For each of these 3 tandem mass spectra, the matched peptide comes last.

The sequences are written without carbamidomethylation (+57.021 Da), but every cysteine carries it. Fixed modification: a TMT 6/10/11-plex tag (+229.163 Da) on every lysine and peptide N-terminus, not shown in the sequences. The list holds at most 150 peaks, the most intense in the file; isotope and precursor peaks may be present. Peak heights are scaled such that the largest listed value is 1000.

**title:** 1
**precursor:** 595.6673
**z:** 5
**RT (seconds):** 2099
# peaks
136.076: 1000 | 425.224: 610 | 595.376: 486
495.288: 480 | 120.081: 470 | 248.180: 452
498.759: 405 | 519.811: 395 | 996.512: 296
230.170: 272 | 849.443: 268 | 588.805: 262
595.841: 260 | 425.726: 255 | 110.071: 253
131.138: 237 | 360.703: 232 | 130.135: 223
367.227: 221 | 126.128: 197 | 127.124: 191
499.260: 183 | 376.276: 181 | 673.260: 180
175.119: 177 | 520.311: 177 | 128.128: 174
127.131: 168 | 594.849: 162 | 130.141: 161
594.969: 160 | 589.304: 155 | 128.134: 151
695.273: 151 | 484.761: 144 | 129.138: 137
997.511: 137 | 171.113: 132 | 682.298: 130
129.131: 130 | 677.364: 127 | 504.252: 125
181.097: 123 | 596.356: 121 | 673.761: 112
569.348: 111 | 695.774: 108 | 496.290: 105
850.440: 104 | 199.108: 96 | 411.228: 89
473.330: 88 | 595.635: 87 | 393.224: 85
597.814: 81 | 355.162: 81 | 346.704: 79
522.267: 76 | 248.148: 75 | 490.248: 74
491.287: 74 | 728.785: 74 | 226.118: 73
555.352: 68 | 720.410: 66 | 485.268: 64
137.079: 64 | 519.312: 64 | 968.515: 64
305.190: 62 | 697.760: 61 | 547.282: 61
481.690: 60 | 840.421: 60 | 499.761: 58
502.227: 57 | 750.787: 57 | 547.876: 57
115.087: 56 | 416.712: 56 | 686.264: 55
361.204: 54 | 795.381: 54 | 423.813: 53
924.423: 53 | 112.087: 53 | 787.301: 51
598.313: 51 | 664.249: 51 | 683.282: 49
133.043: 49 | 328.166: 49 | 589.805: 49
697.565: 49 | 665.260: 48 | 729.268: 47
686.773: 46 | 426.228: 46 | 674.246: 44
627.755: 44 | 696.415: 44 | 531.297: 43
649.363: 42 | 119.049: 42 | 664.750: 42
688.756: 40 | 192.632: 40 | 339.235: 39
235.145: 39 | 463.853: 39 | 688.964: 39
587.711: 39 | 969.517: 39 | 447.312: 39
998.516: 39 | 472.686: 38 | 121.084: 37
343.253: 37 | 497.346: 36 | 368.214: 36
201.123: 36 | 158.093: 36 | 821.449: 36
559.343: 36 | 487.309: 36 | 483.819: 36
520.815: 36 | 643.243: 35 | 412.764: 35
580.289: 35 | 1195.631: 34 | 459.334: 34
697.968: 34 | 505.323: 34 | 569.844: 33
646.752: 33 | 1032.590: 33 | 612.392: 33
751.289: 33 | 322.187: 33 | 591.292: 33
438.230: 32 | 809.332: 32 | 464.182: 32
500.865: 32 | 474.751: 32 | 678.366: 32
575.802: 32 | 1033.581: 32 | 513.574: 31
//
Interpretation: HQPQEFPTYVEPTNDEICEAFR + a calcium ion in place of two protons (+37.947 Da) (site open) 0.90
Interpreted peaks: 110.071 -> imm. H, 112.087 -> imm. R-NH3, 120.081 -> imm. F, 121.084 -> imm. F 13C, 126.128 -> reporter, 127.124 -> reporter, 127.131 -> reporter, 128.128 -> reporter, 128.134 -> reporter, 129.131 -> reporter, 129.138 -> reporter, 130.135 -> reporter, 130.141 -> reporter, 131.138 -> reporter, 133.043 -> imm. C(cam), 136.076 -> imm. Y, 137.079 -> imm. Y 13C, 158.093 -> y1-NH3, 171.113 -> internal PT-CO, 175.119 -> y1, 181.097 -> internal PT-H2O, 199.108 -> internal PT, 226.118 -> internal QP, 230.170 -> cleaved tag, 248.148 -> b2^2, 322.187 -> y2, 339.235 -> a1, 355.162 -> internal PQE, 360.703 -> b4^2, 361.204 -> b4^2 13C, 367.227 -> b1, 393.224 -> y3, 416.712 -> b5-NH3^2, 425.224 -> b5^2, 425.726 -> b5^2 13C, 426.228 -> b5^2 13C2, 472.686 -> y7-H2O^2, 481.690 -> y7^2, 490.248 -> b6-NH3^2, 495.288 -> b2, 496.290 -> b2 13C, 498.759 -> b6^2, 499.260 -> b6^2 13C, 499.761 -> b6^2 13C2, 502.227 -> internal PQEF, 504.252 -> y4-H2O, 522.267 -> y4, 547.282 -> b7^2, 587.711 -> y9-NH3^2, 588.805 -> b8-H2O^2, 589.304 -> b8-H2O^2 13C, 589.805 -> b8-H2O^2 13C2, 597.814 -> b8^2, 598.313 -> b8^2 13C, 646.752 -> y10^2, 682.298 -> y5, 686.264 -> y11-H2O^2, 695.273 -> y11^2, 695.774 -> y11^2 13C, 750.787 -> y12-H2O^2, 751.289 -> y12-H2O^2 13C, 795.381 -> y6, 809.332 -> y13^2, 821.449 -> a5, 849.443 -> b5, 850.440 -> b5 13C, 968.515 -> a6, 969.517 -> a6 13C, 996.512 -> b6, 997.511 -> b6 13C, 998.516 -> b6 13C2

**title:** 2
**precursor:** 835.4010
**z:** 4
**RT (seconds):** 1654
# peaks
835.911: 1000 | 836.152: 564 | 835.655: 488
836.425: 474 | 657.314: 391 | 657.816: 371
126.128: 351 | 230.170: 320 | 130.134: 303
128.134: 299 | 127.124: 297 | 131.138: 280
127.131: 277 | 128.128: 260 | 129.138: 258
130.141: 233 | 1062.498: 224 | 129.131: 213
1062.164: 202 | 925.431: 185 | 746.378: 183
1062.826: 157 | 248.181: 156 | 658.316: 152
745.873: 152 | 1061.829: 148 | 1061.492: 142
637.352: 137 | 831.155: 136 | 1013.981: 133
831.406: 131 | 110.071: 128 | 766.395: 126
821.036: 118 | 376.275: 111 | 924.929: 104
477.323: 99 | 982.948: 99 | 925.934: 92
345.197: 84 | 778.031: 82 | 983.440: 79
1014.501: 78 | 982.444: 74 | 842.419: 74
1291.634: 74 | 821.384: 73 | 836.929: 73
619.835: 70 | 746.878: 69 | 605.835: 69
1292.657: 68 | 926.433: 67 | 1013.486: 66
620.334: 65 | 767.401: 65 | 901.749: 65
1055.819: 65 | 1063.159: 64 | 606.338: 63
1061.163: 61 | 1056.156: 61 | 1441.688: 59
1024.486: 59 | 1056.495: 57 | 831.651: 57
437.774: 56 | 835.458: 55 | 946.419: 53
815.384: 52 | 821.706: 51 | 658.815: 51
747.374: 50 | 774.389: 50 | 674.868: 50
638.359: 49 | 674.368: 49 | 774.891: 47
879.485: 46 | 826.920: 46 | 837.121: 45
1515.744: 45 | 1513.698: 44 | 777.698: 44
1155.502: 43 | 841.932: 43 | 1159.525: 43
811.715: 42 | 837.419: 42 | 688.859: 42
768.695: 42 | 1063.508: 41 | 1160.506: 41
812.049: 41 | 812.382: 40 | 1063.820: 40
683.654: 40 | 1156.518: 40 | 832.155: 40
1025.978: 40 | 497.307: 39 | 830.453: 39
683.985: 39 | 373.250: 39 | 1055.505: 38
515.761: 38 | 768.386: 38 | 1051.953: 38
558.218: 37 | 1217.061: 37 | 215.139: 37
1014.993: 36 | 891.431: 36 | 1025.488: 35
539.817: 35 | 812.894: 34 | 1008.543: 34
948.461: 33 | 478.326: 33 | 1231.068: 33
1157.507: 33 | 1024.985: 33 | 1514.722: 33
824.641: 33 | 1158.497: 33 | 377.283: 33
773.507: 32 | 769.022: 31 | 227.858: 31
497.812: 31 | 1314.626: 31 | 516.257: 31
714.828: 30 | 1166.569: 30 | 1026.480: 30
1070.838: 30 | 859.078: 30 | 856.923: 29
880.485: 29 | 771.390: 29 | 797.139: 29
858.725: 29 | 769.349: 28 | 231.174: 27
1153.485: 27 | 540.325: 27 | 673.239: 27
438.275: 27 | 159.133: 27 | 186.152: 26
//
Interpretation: DKATFGCHDGYSLDGPEEIECTK and a sodium ion in place of a proton (+21.982 Da), position not fixed by the fragments 0.90
Interpreted peaks: 110.071 -> imm. H, 126.128 -> reporter, 127.124 -> reporter, 127.131 -> reporter, 128.128 -> reporter, 128.134 -> reporter, 129.131 -> reporter, 129.138 -> reporter, 130.134 -> reporter, 130.141 -> reporter, 131.138 -> reporter, 230.170 -> cleaved tag, 231.174 -> cleaved tag 13C, 345.197 -> b1, 376.275 -> y1, 437.774 -> b4^2, 438.275 -> b4^2 13C, 477.323 -> y2, 478.326 -> y2 13C, 515.761 -> y6^2, 539.817 -> b6^2, 619.835 -> b7^2, 620.334 -> b7^2 13C, 637.352 -> y3, 638.359 -> y3 13C, 657.314 -> y9^2, 657.816 -> y9^2 13C, 658.316 -> y9^2 13C2, 658.815 -> y9^2 13C3, 714.828 -> y10^2, 745.873 -> b9^2, 746.378 -> b9^2 13C, 746.878 -> b9^2 13C2, 747.374 -> b9^2 13C3, 766.395 -> y4, 767.401 -> y4 13C, 774.389 -> b10^2, 774.891 -> b10^2 13C, 831.155 -> parent-NH3^4, 831.406 -> parent-NH3^4 13C, 831.651 -> parent-NH3^4 13C2, 879.485 -> y5, 880.485 -> y5 13C, 924.929 -> y14^2, 925.431 -> y14^2 13C, 925.934 -> y14^2 13C2, 926.433 -> y14^2 13C3, 982.444 -> y15^2, 982.948 -> y15^2 13C, 983.440 -> y15^2 13C2, 1013.486 -> b14^2, 1013.981 -> b14^2 13C

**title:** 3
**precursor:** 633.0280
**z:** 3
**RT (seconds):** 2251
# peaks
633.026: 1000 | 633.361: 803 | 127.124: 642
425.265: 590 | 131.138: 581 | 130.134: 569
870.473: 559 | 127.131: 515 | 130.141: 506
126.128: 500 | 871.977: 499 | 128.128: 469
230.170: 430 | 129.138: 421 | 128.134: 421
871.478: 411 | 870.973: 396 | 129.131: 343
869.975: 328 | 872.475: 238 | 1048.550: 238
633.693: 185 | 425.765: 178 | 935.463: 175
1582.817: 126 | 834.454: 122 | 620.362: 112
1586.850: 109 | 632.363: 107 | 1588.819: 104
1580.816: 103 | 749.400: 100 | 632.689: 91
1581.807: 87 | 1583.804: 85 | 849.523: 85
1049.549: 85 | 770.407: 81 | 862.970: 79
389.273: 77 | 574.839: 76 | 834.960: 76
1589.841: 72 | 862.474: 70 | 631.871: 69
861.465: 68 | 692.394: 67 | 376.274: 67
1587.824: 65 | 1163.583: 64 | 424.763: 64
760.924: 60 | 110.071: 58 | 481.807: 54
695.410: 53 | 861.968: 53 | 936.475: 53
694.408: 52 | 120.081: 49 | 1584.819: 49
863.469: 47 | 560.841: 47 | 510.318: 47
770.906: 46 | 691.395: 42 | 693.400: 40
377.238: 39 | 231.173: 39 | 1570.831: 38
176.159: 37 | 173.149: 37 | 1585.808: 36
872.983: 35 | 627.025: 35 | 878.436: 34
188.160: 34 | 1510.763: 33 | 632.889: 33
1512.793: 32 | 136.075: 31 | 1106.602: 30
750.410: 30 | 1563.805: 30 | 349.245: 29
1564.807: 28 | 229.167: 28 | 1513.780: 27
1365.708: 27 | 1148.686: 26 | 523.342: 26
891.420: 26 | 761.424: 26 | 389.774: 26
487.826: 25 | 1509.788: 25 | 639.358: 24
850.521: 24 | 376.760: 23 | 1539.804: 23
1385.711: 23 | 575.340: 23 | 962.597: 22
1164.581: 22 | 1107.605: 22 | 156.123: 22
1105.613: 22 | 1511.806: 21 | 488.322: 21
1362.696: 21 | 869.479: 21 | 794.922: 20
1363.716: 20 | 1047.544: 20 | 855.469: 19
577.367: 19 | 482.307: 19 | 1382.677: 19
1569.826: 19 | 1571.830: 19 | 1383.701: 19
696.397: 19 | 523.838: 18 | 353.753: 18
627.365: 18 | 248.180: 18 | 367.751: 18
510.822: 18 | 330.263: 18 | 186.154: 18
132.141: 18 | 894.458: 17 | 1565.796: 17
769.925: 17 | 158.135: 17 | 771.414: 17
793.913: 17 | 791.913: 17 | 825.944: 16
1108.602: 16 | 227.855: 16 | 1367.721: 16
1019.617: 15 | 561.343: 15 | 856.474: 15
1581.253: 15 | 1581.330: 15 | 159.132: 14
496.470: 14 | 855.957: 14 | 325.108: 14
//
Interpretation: FKDLGEEN[Ammonia-loss]FK 0.90
Interpreted peaks: 120.081 -> imm. F, 126.128 -> reporter, 127.124 -> reporter, 127.131 -> reporter, 128.128 -> reporter, 128.134 -> reporter, 129.131 -> reporter, 129.138 -> reporter, 130.134 -> reporter, 130.141 -> reporter, 131.138 -> reporter, 132.141 -> reporter 13C, 230.170 -> cleaved tag, 231.173 -> cleaved tag 13C, 349.245 -> a1, 367.751 -> b2^2, 376.274 -> y1, 377.238 -> b1, 425.265 -> b3^2, 425.765 -> b3^2 13C, 481.807 -> b4^2, 482.307 -> b4^2 13C, 510.318 -> b5^2, 510.822 -> b5^2 13C, 523.342 -> y2, 574.839 -> b6^2, 575.340 -> b6^2 13C, 620.362 -> y3, 627.025 -> parent-H2O^3, 627.365 -> parent-H2O^3 13C, 633.026 -> parent^3, 633.361 -> parent^3 13C, 633.693 -> parent^3 13C2, 639.358 -> b7^2, 749.400 -> y4, 750.410 -> y4 13C, 760.924 -> y9^2, 761.424 -> y9^2 13C, 849.523 -> b3, 850.521 -> b3 13C, 878.436 -> y5, 935.463 -> y6, 962.597 -> b4, 1019.617 -> b5, 1048.550 -> y7, 1049.549 -> y7 13C, 1148.686 -> b6, 1163.583 -> y8, 1164.581 -> y8 13C

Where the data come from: The analysed material came from Homo sapiens. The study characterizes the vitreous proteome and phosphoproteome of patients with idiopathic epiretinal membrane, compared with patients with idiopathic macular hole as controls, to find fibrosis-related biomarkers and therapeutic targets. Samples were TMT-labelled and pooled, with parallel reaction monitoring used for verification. Proteolysis was carried out with trypsin. The spectra come from Orbitrap Exploris 480, and fragmentation was by HCD.